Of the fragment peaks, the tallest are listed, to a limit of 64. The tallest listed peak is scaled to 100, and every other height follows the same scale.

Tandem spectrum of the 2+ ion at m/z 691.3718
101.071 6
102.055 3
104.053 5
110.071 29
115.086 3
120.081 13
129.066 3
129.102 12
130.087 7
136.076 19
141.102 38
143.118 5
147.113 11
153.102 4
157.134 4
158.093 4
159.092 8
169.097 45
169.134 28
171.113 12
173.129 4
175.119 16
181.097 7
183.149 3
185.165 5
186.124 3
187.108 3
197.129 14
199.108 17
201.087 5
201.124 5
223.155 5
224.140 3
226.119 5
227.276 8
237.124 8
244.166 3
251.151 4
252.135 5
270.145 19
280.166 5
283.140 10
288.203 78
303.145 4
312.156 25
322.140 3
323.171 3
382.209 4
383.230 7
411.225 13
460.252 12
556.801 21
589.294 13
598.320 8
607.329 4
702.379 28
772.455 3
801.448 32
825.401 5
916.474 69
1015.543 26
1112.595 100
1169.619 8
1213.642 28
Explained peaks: y10 at 1112.595, y2 at 288.203, y8 at 916.474, b2 at 169.097, a2 at 141.102, y7 at 801.448, int PV-CO at 169.134, y11 at 1213.642, y6 at 702.379, y9 at 1015.543, int PVD at 312.156, y10^2 at 556.801, b3 at 270.145, int PT at 199.108, y1 at 175.119, int PV at 197.129, y5 at 589.294, int PVDV at 411.225, int PT-CO at 171.113, y4 at 460.252, y11-H2O^2 at 598.320, int PT-H2O at 181.097, b3-H2O at 252.135, y11^2 at 607.329, y1-NH3 at 158.093, immonium E at 102.055
Peptide matches:
* APTPVDVIEGDIR (0.99)
Mods: none; Molecular formula: C60H100N16O21; Theoretical neutral mass: 1380.7249 Da; Precursor mass error: +3.0 ppm; Share of listed intensity explained: 73%; Bonds covered: 10 of 12; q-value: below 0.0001; Measured neutral mass: 1380.729 Da

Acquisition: The protease here was trypsin. The fragments were produced by HCD.